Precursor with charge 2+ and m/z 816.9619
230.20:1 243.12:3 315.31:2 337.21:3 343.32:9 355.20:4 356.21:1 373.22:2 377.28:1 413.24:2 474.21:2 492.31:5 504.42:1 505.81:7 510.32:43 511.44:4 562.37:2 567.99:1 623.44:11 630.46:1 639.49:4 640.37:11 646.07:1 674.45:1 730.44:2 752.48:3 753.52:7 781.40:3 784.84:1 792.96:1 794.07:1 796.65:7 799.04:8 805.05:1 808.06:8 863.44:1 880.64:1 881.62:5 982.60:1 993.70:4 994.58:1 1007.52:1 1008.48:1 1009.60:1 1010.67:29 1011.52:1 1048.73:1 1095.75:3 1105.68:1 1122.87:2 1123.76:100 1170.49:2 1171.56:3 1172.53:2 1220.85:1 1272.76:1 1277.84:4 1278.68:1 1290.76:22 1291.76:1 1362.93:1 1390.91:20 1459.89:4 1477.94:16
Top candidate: [TMT6plex]-LPAELQELPGLSH
P(correct): 99%
Modifications: a TMT 6/10/11-plex tag on the N-terminus
Error: +0.4 ppm
Share of listed intensity explained: 79%
Cleavages seen: 11 of 12
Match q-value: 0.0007
Protein: DNA repair nuclease/redox regulator APEX1 (APEX1, P27695)
Protein positions: 104-116
Species: Homo sapiens
Observed mass: 1631.909 Da
Order not fixed by the main ion series: P2-A3
Interpreted peaks: b8 at 1123.76; y5 at 510.32; b7 at 1010.67; y12 at 1290.76; b11 at 1390.91; b12 at 1477.94; b4 at 640.37; y6 at 623.44; b1 at 343.32; precursor-H2O 2+ at 808.06; b5 at 753.52; y5-H2O at 492.31; b6 at 881.62; b10 at 1277.84; b3 at 511.44; b12-H2O at 1459.89; a8 at 1095.75; y2 at 243.12; y7 at 752.48; a1 at 315.31; y4 at 413.24; b10 isotope at 1278.68; b7 isotope at 1011.52; y12 isotope at 1291.76

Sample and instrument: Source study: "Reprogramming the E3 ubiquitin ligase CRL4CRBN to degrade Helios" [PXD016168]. The sample was sourced from Homo sapiens. Sample conditions: run type: fraction series; strain: Jurkat; material: cells; health: T-cell acute lymphoblastic leukemia cell line; time: 4 hours; tmt channels: vehicle (DMSO) x3, ALV1 1 µM, ALV2 1 µM; fraction: 13. Proteins were proteolysed with trypsin. Instrument = Orbitrap Fusion Lumos; fragmentation = CID. Fragments were measured at unit resolution, so match them within 0.5 m/z.